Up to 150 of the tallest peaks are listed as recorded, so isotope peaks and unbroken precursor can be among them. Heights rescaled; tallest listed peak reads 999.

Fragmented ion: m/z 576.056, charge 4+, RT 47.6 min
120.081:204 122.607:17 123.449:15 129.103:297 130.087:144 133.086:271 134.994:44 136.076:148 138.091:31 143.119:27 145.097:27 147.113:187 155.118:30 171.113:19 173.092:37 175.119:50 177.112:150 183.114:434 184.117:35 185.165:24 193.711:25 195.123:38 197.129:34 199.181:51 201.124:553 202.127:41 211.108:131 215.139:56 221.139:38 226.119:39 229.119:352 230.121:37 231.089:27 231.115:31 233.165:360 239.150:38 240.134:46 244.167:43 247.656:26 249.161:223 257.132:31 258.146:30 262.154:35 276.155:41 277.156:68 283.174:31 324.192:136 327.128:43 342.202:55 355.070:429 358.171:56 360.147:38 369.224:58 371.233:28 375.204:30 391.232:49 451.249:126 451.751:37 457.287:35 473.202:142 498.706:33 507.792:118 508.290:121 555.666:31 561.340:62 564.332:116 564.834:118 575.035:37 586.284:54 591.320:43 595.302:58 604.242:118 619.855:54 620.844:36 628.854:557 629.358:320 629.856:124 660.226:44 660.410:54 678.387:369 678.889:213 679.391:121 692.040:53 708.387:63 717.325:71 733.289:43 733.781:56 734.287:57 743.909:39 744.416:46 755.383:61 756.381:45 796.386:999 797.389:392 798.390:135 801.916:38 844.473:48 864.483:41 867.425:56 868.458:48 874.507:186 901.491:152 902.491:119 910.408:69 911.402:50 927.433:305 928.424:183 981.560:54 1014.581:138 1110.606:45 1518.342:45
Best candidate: EVLDKNDMVELLGPRPFAEK at M+1 90%
Monoisotopic mass: 2299.1882 Da; Protein match: Mitochondrial inner membrane m-AAA protease component AFG3L2 (AFG3L2, Q9Y4W6); Protein positions: 734-753; Protein's organism: Homo sapiens; Residues whose order the peaks leave open: E1-V2, D4-D7, P14-R15, P16-A18
Identified fragments:
147.113	y1+
276.155	y2+
591.320	y5+
844.473	y7+
901.491	y8+
451.249	y8++
1014.581	y9+
507.792	y9++
564.332	y10++
628.854	y11++
678.387	y12++
743.909	y13++
229.119	b2+
342.202	b3+
129.103	y1-H2O+
130.087	y1-NH3+
258.146	y2-H2O+
619.855	y11-H2O++
211.108	b2-H2O+
324.192	b3-H2O+
796.386	b7-H2O+
927.433	b8-H2O+
201.124	a2+
143.119	internal-LG-CO
171.113	internal-LG
231.115	internal-MV
358.171	internal-DKN
473.202	internal-DKND
120.081	imm. F
202.127	a2+ isotope
230.121	b2+ isotope
451.751	y8++ isotope
508.290	y9++ isotope
564.834	y10++ isotope
629.358	y11++ isotope
629.856	y11++ 2nd isotope
678.889	y12++ isotope
679.391	y12++ 2nd isotope
744.416	y13++ isotope
797.389	b7-H2O+ isotope
798.390	b7-H2O+ 2nd isotope
902.491	y8+ isotope

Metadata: The sample under study is from Homo sapiens. The proteins underwent trypsin digestion. Acquired with HCD fragmentation.